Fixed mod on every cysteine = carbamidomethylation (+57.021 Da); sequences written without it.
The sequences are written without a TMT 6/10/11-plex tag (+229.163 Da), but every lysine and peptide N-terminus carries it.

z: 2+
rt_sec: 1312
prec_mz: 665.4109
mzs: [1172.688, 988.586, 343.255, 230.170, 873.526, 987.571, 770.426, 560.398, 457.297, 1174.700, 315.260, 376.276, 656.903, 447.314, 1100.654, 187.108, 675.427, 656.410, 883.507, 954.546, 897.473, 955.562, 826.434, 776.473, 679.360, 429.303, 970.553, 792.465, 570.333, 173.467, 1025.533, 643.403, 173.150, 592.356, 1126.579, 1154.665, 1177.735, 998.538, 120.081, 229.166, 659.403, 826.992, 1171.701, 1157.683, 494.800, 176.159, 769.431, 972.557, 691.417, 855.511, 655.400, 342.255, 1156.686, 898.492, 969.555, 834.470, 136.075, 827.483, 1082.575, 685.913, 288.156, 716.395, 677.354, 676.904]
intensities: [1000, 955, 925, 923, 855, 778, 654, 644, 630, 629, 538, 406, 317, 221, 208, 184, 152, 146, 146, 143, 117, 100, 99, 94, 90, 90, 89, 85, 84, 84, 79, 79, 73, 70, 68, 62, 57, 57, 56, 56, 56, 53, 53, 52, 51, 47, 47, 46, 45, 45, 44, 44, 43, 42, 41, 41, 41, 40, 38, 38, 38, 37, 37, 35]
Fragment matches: {"230.170": "cleaved tag", "315.260": "a1", "343.255": "b1", "376.276": "y1", "429.303": "a2", "447.314": "y2", "457.297": "b2", "560.398": "y3", "655.400": "b4", "656.410": "precursor-H2O++", "656.903": "precursor-NH3++", "675.427": "y4", "770.426": "b5", "776.473": "y5", "855.511": "y6-H2O", "873.526": "y6", "883.507": "b6", "954.546": "b7", "969.555": "y7-H2O", "987.571": "y7"}
Assignment: INPTDLAK
Probability: 99%
Modified residues: only the fixed ones
Calculated mass: 1328.8069 Da
Error: +0.2 ppm
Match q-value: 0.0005
Source protein: DNA-directed RNA polymerase subunit beta'' (rpoC2, Q7PCJ6)
Neutral mass: 1328.807 Da

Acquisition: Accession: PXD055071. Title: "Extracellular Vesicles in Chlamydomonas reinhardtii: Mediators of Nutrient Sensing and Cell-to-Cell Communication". Source species: Chlamydomonas reinhardtii. Sample conditions: material: extracellular vesicles from culture medium. Protein cleavage by trypsin. Fragment spectra were generated by HCD and measured on Orbitrap Fusion.